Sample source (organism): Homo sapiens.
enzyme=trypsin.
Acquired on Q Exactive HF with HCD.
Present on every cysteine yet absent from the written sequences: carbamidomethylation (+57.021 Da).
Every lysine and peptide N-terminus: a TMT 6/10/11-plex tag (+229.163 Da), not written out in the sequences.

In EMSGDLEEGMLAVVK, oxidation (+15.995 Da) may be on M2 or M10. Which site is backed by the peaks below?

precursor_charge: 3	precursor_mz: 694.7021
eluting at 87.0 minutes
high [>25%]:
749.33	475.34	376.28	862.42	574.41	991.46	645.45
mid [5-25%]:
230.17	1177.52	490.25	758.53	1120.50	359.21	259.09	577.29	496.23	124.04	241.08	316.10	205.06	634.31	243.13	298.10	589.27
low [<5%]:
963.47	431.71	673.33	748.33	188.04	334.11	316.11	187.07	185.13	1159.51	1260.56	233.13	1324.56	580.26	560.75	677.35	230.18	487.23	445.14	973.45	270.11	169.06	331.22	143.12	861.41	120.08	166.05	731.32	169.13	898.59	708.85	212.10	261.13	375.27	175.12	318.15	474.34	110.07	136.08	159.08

Ion(s) b5 at 749.33, b6 at 862.42 and b7 at 991.46: match for M10, no match for M2. The modification is assigned to M10: EMSGDLEEGM[Oxidation]LAVVK.

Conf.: 0.99
Peak labels: 159.08 = int EG-CO; 169.06 = int EG-H2O; 185.13 = int LA; 187.07 = int EG; 205.06 = int GM[Oxidation]; 230.17 = whole tag; 233.13 = int M[Oxidation]L-CO; 241.08 = int EE-H2O; 243.13 = int LE; 259.09 = int EE; 261.13 = int M[Oxidation]L; 298.10 = int EEG-H2O; 316.10 = int EGM[Oxidation]-H2O; 316.11 = int EEG; 318.15 = int GM[Oxidation]L; 331.22 = a1; 334.11 = int EGM[Oxidation]; 359.21 = b1; 376.28 = y1; 475.34 = y2; 490.25 = b2; 574.41 = y3; 577.29 = b3; 634.31 = b4; 645.45 = y4; 731.32 = b5-H2O; 749.33 = b5; 758.53 = y5; 862.42 = b6; 898.59 = y7-CH4SO; 963.47 = a7; 973.45 = b7-H2O; 991.46 = b7; 1120.50 = b8; 1159.51 = b9-H2O; 1177.52 = b9; 1260.56 = b10-CH4SO; 1324.56 = b10